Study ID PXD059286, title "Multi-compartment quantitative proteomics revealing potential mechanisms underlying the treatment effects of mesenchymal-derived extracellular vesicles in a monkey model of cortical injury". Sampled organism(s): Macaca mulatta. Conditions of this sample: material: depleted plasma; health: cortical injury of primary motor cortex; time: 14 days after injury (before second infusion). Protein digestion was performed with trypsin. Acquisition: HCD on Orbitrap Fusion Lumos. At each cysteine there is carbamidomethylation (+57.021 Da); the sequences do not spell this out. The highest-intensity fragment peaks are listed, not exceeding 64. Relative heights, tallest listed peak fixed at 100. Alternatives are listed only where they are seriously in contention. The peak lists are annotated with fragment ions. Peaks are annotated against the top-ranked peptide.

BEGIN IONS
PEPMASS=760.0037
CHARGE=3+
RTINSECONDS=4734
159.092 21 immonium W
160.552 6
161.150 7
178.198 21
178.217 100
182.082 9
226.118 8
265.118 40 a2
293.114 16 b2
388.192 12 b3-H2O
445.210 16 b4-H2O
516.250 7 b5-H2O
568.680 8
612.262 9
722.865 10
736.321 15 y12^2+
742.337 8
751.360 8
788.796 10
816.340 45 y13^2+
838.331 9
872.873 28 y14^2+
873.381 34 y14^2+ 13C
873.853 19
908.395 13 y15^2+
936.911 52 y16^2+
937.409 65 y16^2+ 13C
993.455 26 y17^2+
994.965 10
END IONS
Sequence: EYLGAICSCTCFGGQRGWR, fairly high
Formula: C96H144N30O29S3
Theoretical neutral mass: 2276.9878 Da
Explained intensity: 62%
Bond coverage: 6 of 18
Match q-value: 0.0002
Taxon: Macaca mulatta